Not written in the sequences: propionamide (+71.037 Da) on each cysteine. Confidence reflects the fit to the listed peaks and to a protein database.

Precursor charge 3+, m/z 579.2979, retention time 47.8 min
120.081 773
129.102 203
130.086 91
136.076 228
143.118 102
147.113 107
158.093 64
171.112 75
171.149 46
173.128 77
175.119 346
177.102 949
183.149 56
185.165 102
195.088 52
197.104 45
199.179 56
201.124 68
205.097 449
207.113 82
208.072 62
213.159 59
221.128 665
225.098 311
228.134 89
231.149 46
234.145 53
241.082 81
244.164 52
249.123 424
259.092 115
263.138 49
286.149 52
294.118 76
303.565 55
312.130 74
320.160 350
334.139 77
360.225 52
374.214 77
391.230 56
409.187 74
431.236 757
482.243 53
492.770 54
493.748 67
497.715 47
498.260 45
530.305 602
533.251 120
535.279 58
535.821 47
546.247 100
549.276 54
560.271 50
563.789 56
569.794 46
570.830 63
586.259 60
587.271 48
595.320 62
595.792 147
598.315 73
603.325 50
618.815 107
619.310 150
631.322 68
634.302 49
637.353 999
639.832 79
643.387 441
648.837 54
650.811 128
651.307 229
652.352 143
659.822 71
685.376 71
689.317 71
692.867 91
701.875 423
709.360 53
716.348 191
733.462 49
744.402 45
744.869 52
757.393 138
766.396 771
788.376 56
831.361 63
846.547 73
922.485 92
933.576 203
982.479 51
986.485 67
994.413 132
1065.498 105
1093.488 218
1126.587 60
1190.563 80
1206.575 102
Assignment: GFEEPDRYVIVGAQR [almost certain]
Formula: C77H118N22O24
Calculated monoisotopic mass: 1734.8689 Da
Explained intensity: 55%
Cleavages seen: 10 of 14
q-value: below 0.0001
Protein match: Transferrin receptor protein 1 (TFRC, A0AAA9U1C1)
Residues: 441-455
Stretches of unproven order: G1-F2, P5-R7, A13-Q14
Explained peaks: 120.081: immonium F | 136.076: immonium Y | 158.093: y1-NH3 | 175.119: y1 | 177.102: a2 | 185.165: internal VI-CO | 205.097: b2 | 213.159: internal VI | 228.134: internal VGA | 241.082: internal EE-H2O | 259.092: internal EE | 263.138: internal YV | 286.149: y2-NH3 | 334.139: b3 | 374.214: y3 | 431.236: y4 | 497.715: b8++ | 530.305: y5 | 631.322: internal PDRYV | 637.353: y11++ | 643.387: y6 | 692.867: y12-H2O++ | 701.875: y12++ | 744.402: internal PDRYVI | 757.393: y13-H2O++ | 766.396: y13++ | 831.361: b7 | 1065.498: a9 | 1093.488: b9 | 1206.575: b10
Apparently also in the isolation window: SHSIFLINVK, 2+, precursor 579.34. Ions: 147.113: y1 | 225.098: b2 | 312.130: b3 | 360.225: y3 | 733.462: y6 | 846.547: y7 | 933.576: y8

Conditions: Organism(s): Bos taurus. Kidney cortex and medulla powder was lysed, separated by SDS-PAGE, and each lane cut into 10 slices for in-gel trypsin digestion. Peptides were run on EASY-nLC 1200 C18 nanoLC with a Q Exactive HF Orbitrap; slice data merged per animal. Digest: trypsin. MS instrument: Q Exactive HF.